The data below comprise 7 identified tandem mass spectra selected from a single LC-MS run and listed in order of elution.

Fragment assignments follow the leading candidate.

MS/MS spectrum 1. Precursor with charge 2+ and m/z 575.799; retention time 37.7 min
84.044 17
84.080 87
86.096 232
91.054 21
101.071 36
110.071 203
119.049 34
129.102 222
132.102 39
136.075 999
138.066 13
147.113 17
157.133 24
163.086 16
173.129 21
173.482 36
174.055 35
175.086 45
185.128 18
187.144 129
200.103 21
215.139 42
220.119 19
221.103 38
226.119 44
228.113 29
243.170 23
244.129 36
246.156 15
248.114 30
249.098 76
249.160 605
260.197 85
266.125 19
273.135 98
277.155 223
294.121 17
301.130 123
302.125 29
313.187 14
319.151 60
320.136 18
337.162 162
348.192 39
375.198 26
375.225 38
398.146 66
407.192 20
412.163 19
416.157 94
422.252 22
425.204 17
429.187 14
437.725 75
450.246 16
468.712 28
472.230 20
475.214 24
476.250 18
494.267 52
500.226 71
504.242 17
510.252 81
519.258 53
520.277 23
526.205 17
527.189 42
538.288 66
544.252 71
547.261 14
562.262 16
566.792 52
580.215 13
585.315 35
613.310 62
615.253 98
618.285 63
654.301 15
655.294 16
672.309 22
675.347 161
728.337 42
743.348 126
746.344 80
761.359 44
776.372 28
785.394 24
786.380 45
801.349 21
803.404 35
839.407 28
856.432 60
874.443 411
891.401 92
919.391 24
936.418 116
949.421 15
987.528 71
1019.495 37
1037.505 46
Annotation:
y1	132.102
y2	260.197
y3	375.225
y4	538.288
y5	675.347
y6	803.404
y7	874.443
y7 2+	437.725
y8	987.528
y8 2+	494.267
b2	277.155
b3	348.192
b4	476.250
b5	613.310
b6	776.372
b7	891.401
b8	1019.495
b8 2+	510.252
y2-NH3	243.170
y4-H2O	520.277
y6-H2O	785.394
y6-NH3	786.380
y7-H2O	856.432
a2	249.160
a5	585.315
p-H2O 2+	566.792
internal LA-CO	157.133
internal LA	185.128
internal AQ	200.103
internal DK	244.129
internal QH	266.125
internal HY-CO	273.135
internal HY	301.130
internal LAQ	313.187
internal AQH	337.162
internal YDK	407.192
internal HYD	416.157
internal QHY	429.187
internal LAQH	450.246
internal AQHY	500.226
internal HYDK	544.252
imm. Q-NH3	84.044
imm. K-NH3	84.080
imm. L/I	86.096
imm. Q	101.071
imm. H	110.071
imm. Y	136.075
Call: YLAQHYDKI
Est. probability: 0.99
Monoisotopic mass: 1149.5819 Da

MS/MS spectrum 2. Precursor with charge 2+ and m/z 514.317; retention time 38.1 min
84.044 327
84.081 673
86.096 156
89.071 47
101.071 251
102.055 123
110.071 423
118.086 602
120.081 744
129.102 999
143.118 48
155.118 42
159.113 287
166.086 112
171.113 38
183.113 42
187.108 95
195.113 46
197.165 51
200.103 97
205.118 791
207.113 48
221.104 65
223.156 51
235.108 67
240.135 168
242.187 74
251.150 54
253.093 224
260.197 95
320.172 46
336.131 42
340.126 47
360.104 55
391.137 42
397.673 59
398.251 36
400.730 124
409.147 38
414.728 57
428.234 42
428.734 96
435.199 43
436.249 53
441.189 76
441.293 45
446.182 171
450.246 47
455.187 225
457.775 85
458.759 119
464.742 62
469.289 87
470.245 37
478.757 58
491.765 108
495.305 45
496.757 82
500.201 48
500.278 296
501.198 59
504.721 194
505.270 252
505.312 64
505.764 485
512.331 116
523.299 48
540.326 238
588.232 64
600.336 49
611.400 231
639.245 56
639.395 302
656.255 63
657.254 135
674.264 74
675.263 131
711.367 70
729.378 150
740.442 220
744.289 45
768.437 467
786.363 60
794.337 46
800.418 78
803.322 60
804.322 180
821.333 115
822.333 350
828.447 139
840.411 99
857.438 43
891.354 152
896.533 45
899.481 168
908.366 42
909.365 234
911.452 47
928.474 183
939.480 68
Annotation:
y2	260.197
b3	398.251
b4	469.289
b5	540.326
b6	639.395
b7	768.437
b8	896.533
y2-H2O	242.187
b5-NH3	523.299
a4	441.293
a5	512.331
a6	611.400
a7	740.442
p-H2O 2+	505.312
imm. E-H2O	84.044
imm. K-NH3	84.081
imm. L/I	86.096
imm. Q	101.071
imm. E	102.055
Call: RLQAAVEKL
Est. probability: 0.90
Monoisotopic mass: 1026.6186 Da

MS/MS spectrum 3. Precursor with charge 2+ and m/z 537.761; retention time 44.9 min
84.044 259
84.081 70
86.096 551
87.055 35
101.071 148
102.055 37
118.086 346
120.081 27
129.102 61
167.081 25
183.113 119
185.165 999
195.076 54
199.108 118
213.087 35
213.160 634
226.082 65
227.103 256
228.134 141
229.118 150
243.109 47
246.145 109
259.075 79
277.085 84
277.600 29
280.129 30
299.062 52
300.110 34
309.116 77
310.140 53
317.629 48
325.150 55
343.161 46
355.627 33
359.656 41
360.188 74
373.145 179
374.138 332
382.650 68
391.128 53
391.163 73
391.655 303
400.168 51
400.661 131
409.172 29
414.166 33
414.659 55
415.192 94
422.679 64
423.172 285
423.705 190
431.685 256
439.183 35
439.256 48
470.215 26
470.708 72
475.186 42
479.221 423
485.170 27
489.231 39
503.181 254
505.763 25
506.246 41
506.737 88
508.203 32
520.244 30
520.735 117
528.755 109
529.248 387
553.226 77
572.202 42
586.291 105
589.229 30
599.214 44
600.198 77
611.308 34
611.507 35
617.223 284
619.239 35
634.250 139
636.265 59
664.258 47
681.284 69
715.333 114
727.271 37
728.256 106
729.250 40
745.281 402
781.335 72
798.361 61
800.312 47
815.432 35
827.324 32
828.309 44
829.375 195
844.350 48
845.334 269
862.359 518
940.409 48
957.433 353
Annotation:
y1	118.086
y2	246.145
y3	360.188
y4	489.231
y5	636.265
y7	862.359
b2	213.160
b4	439.256
b5	586.291
b6	715.333
b7	829.375
b8	957.433
y2-H2O	228.134
y2-NH3	229.118
y3-NH3	343.161
y5-NH3	619.239
y7-CH4SO	798.361
y7-H2O	844.350
y7-NH3	845.334
b8-NH3	940.409
a2	185.165
p-CH4SO 2+	505.763
p-H2O 2+	528.755
p-NH3 2+	529.248
internal PE-CO	199.108
internal PE	227.103
internal NQ	243.109
internal EM(+15.99)-H2O	259.075
internal EM(+15.99)	277.085
internal PEM(+15.99)	374.138
internal M(+15.99)EN	391.128
internal PEM(+15.99)E	503.181
internal PEM(+15.99)EN	617.223
internal PEM(+15.99)ENQ	745.281
imm. E-H2O	84.044
imm. L/I	86.096
imm. N	87.055
imm. Q	101.071
imm. E	102.055
Call: VLPEM(+15.99)ENQV
Est. probability: 0.99
Monoisotopic mass: 1073.5063 Da

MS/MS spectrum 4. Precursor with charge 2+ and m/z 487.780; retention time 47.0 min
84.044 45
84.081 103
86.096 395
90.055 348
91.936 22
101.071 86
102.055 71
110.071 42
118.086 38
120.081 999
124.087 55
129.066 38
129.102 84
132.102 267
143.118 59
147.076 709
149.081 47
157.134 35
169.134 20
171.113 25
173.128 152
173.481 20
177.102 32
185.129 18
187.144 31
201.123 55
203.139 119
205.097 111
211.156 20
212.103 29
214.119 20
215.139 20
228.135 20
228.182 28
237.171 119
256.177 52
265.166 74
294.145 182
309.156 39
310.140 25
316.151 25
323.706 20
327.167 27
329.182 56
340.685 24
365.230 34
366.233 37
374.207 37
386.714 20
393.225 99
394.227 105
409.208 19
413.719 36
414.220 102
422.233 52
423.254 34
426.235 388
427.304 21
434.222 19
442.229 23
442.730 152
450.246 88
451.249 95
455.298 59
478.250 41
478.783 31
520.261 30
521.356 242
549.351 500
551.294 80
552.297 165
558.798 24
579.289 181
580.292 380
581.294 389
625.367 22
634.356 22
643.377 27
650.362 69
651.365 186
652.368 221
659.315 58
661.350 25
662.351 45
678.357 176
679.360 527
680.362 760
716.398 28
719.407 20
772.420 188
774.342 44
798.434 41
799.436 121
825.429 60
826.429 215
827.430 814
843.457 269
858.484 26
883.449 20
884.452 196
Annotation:
y1	132.102
y2	203.139
y5	520.261
b4	455.298
b6	643.377
b7	772.420
b7 2+	386.714
b8	843.457
b8 2+	422.233
y2-H2O	185.129
b6-H2O	625.367
b8-NH3	826.429
b8-NH3 2+	413.719
a4	427.304
imm. E-H2O	84.044
imm. K-NH3	84.081
imm. L/I	86.096
imm. E	102.055
Call: KLNVSTEAL
Est. probability: 0.90
Monoisotopic mass: 973.5444 Da

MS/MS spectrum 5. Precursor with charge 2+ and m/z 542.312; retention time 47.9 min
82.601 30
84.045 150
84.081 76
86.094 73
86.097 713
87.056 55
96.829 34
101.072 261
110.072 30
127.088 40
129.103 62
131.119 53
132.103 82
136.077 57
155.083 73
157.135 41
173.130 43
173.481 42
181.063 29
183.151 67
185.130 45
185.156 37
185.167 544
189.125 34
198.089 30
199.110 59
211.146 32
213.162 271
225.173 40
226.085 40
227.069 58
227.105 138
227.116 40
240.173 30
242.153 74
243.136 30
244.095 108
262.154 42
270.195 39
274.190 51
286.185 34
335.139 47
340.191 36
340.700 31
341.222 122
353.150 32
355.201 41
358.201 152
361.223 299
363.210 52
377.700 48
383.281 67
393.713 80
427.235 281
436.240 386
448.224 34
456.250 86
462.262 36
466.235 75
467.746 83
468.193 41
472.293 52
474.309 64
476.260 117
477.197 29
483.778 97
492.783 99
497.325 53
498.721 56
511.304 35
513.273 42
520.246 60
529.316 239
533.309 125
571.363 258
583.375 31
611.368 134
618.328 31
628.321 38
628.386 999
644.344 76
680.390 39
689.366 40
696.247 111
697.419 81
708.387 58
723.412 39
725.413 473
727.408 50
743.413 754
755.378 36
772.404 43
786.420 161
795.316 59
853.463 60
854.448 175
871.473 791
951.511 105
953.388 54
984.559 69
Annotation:
y2	274.190
y3	361.223
y4	474.309
y5	571.363
y5 2+	286.185
y6	628.386
y7	743.413
y8	871.473
y8 2+	436.240
y9	984.559
y9 2+	492.783
b2	213.162
b3	341.222
b4	456.250
b5	513.273
b7	723.412
b9 2+	483.778
y8-H2O	853.463
y8-NH3	854.448
y8-H2O 2+	427.235
a2	185.167
p-H2O 2+	533.309
internal GP-CO	127.088
internal GP	155.083
internal PI-CO	183.151
internal PI	211.146
internal LQ	242.153
internal QD	244.095
internal GPIS	355.201
imm. Q-NH3	84.045
imm. L/I	86.097
imm. Q	101.072
Call: VLQDGPISRV
Est. probability: 0.99
Monoisotopic mass: 1082.6084 Da

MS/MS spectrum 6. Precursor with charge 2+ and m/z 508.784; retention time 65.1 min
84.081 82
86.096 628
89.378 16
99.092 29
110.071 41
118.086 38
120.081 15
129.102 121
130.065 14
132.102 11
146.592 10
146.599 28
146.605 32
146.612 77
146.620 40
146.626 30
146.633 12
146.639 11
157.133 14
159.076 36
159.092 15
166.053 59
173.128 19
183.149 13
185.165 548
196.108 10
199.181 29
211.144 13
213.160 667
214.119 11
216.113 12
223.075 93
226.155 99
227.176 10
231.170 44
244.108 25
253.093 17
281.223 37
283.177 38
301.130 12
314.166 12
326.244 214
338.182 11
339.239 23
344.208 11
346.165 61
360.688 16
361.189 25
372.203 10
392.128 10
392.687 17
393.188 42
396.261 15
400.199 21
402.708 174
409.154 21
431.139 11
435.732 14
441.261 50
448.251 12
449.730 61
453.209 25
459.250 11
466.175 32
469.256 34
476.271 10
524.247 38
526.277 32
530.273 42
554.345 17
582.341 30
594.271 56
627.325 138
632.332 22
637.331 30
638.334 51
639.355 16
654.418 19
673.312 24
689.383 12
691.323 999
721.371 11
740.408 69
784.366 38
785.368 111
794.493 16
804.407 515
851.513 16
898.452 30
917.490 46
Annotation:
y1	166.053
y2	223.075
y3	409.154
y4	466.175
y5	594.271
y6	691.323
y6 2+	346.165
y7	804.407
y7 2+	402.708
y8	917.490
y8 2+	459.250
b2	213.160
b3	326.244
b7	794.493
b8	851.513
y2-CH4SO	159.076
y5-CH4SO	530.273
y6-CH4SO	627.325
y6-CH4SO 2+	314.166
y7-CH4SO	740.408
a2	185.165
internal LP-CO	183.149
internal LL-CO	199.181
internal LP	211.144
internal GW-CO	216.113
internal PK	226.155
internal LL	227.176
internal GW	244.108
internal PKG	283.177
internal GWG	301.130
internal LPK	339.239
internal KGW	372.203
internal LPKG	396.261
internal PKGW	469.256
internal PKGWG	526.277
imm. K-NH3	84.081
imm. L/I	86.096
imm. W	159.092
Call: VLLPKGWGM(+15.99)
Est. probability: 0.99
Monoisotopic mass: 1015.5525 Da
Probable second peptide in the scan: SLHDAIM(+15.99)IV [z=2] - y1 118.086, y2 231.170, b3 338.182, b4 453.209, b5 524.247, b6 637.331, b7 784.366

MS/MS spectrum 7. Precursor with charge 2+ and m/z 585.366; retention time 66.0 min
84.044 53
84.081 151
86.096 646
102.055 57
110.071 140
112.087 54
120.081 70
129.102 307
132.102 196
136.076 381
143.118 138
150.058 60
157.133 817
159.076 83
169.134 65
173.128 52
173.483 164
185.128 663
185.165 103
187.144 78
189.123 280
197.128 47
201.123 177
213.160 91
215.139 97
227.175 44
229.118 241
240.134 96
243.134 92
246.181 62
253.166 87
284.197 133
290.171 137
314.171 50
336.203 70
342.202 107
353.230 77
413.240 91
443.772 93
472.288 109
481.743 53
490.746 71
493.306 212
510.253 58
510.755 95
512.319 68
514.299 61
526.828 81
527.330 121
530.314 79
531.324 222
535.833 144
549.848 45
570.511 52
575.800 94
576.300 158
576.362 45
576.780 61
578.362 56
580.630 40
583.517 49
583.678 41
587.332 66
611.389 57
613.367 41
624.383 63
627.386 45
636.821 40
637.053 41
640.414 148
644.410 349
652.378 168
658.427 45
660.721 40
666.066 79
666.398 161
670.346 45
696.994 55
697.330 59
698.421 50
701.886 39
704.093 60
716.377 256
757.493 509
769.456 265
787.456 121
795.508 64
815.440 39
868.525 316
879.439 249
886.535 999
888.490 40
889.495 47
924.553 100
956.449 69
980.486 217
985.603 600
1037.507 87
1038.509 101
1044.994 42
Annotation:
y2	246.181
y4	531.324
y5	644.410
y6	757.493
y7	886.535
y7 2+	443.772
y8	985.603
y8 2+	493.306
y9 2+	549.848
b2	185.128
b3	284.197
b4	413.240
b7	795.508
b8	924.553
b9 2+	526.828
y4-NH3	514.299
y5-NH3	627.386
y7-H2O	868.525
a2	157.133
p-H2O 2+	576.362
internal LV-CO	185.165
internal VE-CO	201.123
internal LV	213.160
internal EL-CO	215.139
internal LL	227.175
internal VE	229.118
internal EL	243.134
internal LVE	342.202
internal ELLR	512.319
internal LREK	527.330
imm. E-H2O	84.044
imm. K-NH3	84.081
imm. L/I	86.096
imm. E	102.055
imm. R-NH3	112.087
Call: ALVELLREKV
Est. probability: 0.99
Monoisotopic mass: 1168.7180 Da

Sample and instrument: Species of origin: Homo sapiens. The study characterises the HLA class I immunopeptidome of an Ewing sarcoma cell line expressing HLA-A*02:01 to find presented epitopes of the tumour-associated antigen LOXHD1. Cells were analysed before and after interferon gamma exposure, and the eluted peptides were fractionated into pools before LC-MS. Sample conditions: run type: fraction series; strain: SK-N-MC expressing HLA-A*02:01; material: cells; health: Ewing sarcoma; treatment: interferon gamma; dose: 100 IU/mL; time: 24 h; extract: HLA class I peptides (bb7.2 immunoprecipitation); fraction: 6. Note that the peptides were measured with no protease digestion. Data were collected with HCD fragmentation on Orbitrap Fusion.